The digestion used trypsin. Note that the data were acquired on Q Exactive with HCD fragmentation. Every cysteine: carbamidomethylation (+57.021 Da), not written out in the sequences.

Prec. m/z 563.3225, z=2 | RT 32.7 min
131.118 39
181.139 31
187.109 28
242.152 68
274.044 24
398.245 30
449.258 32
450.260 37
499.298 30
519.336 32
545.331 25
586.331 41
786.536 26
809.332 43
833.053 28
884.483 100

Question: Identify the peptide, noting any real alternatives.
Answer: LQANISTGVSK(+8)
Probability: 0.99

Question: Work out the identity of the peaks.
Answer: y(4) at 398.245, y(5) at 499.298, y(6) at 586.331, b(2) at 242.152, b(9) at 884.483, internal VS at 187.109

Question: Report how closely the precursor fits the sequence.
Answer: Theoretical m/z = 563.3213, thus error = +2.1 ppm.